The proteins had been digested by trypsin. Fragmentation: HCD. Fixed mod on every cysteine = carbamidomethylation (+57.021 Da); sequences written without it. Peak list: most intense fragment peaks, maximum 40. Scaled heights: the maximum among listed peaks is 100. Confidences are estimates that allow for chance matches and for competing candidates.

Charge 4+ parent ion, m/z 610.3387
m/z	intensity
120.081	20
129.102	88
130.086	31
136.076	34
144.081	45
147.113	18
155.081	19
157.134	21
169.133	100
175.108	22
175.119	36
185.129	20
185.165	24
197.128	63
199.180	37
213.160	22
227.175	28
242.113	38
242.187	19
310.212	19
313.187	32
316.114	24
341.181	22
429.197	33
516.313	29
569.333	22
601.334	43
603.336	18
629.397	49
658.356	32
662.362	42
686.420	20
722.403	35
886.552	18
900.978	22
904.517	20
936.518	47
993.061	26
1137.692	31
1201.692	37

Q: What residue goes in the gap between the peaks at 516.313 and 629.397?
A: Between the peaks lies a gap of 113.084, matching leucine or isoleucine (L/I), for which the residue mass is 113.084.

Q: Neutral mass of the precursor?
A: Using (m/z − 1.00728) × 4, the mass is 2437.326 Da.

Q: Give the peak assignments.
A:
y1: 175.119
y4: 516.313
y5: 629.397
y10 2+: 601.334
y11 2+: 658.356
y12 2+: 722.403
y15 2+: 900.978
y17 3+: 662.362
b3: 242.113
b4: 341.181
y10-CH4SO 2+: 569.333
a4: 313.187
PVI internal: 310.212
ADE internal: 316.114
LADE internal: 429.197

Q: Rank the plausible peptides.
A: SGPVILADEIKNPAM(ox)EKLELVR (99%)

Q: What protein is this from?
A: Arfaptin-1 (ARFIP1, P53367), residues 108 to 129.

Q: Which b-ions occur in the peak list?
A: b3 and b4.

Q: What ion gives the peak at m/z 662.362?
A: The peak at m/z 662.362 is y17 3+: the last 17 residues (LADEIKNPAMEKLELVR), charge 3+.

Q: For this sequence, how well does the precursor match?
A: The error is +0.3 ppm relative to the theoretical m/z of 610.3385.